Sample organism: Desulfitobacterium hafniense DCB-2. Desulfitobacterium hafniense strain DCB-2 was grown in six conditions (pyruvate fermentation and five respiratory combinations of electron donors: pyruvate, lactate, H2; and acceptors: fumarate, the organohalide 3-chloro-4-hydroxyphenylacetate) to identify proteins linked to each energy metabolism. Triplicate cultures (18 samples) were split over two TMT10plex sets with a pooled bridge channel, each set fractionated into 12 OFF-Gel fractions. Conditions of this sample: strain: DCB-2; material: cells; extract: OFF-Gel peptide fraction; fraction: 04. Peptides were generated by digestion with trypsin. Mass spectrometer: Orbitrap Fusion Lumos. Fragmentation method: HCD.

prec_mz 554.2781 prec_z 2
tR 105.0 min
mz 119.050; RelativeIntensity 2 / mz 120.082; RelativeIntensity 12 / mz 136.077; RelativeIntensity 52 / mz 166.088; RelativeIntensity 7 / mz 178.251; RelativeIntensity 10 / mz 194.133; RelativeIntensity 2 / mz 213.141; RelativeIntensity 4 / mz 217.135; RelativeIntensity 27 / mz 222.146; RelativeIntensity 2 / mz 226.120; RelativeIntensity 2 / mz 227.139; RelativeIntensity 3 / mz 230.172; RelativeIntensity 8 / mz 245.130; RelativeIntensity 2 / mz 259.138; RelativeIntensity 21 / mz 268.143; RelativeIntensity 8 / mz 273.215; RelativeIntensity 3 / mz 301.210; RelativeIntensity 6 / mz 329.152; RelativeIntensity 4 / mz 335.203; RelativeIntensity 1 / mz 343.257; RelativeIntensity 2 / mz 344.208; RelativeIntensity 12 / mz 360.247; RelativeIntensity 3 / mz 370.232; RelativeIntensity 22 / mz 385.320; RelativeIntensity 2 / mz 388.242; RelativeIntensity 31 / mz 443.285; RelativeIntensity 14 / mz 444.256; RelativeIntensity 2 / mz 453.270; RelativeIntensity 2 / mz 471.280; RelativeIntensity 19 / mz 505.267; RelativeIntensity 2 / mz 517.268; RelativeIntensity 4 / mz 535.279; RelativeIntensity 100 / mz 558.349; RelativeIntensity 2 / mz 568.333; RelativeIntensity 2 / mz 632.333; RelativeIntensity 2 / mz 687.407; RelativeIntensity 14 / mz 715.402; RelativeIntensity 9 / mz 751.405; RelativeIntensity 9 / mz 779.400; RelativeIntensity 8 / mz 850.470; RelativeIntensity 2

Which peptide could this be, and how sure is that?
[TMT6plex]-ASM[Oxidation]PFYF (0.99)

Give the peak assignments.
ion	m/z
b3+	535.279
Y immonium	136.077
b2+	388.242
PF-CO internal	217.135
b2-H2O+	370.232
b3-CH4SO+	471.280
F immonium	120.082
b5-CH4SO+	715.402
a5+	751.405
b5+	779.400
tag ion	230.172
y1+	166.088
b1+	301.210
b3-H2O+	517.268
y2+	329.152
a1+	273.215
a2+	360.247
PF internal	245.130
b4-CH4SO+	568.333
b4+	632.333

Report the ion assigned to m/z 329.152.
The peak at m/z 329.152 is y2+: the last 2 residues (YF), charge 1+.

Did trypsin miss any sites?
Zero.

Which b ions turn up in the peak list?
b1, b2, b3, b4 and b5.

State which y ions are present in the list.
y1 and y2.